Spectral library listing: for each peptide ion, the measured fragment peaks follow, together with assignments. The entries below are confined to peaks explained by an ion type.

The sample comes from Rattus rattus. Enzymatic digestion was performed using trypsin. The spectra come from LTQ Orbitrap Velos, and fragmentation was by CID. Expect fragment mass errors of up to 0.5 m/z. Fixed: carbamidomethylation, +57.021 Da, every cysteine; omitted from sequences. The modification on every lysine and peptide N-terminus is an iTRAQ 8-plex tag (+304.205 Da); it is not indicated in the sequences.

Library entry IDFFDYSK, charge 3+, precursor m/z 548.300
451.38:100% y1
942.57:73% b5
680.44:50% b3
596.97:43% b7^2
418.37:32% b1
943.54:24% b5 isotope
701.47:24% y3
827.51:19% b4
351.40:17% y3^2
587.98:17% b7-H2O^2
553.42:14% b6^2
1105.58:12% b6
471.90:12% b5^2
452.37:12% y1 isotope
681.44:11% b3 isotope
269.76:10% y2^2
816.52:10% y4
798.51:10% y4-H2O
520.37:10% y2-H2O
399.90:9% y4-H2O^2
683.48:7% y3-H2O
414.46:7% b4^2
828.53:7% b4 isotope
482.44:6% y5^2
1106.58:6% b6 isotope
702.50:5% y3 isotope
419.44:5% b1 isotope
434.34:4% y1-NH3
817.49:4% y4 isotope
408.70:4% y4^2
799.53:3% y4-H2O isotope
Estimated probability: 0.99

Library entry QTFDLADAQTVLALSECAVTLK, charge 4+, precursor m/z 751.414
451.39:100% y1
840.17:75% b13^2
665.54:68% y3
804.72:54% y12^2 or b12^2
698.67:50% y10^2 or b10^2
564.46:47% y2
896.84:28% b14^2
666.55:19% y3 isotope
796.57:19% b4
764.60:15% y4
909.61:15% b5
940.33:15% b15^2
452.38:15% y1 isotope
995.72:13% y6 or b16-H2O^2
433.36:12% b1
681.48:11% b3
855.32:11% y13^2
1095.62:10% b7
565.44:10% y2 isotope
980.64:10% b6
606.56:9% y8^2
797.61:9% b4 isotope
910.69:9% b5 isotope
1047.86:8% y17^2
1012.00:8% y16^2
1166.58:8% b8
648.44:8% y3-NH3
835.73:8% y5
534.37:7% b2
Estimated probability: 0.99

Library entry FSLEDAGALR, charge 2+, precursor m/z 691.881
487.35:100% y5
896.57:75% b5
931.62:52% y9
452.39:27% b1
602.37:14% y6
844.55:14% y8
781.57:13% b4
731.48:12% y7
897.53:11% b5 isotope
488.34:11% y5 isotope
424.41:11% a1
932.57:10% y9 isotope
1095.63:9% b8
652.51:6% b3
539.44:6% b2
1208.69:5% b9
634.46:5% b3-H2O
967.60:5% b6
470.39:4% y5-NH3
913.55:4% y9-H2O
1024.66:4% b7
469.37:3% y5-H2O
713.52:3% y7-H2O
878.56:3% b5-H2O
1077.62:3% b8-H2O
416.37:3% y4
603.44:3% y6 isotope
845.57:2% y8 isotope
Estimated probability: 0.99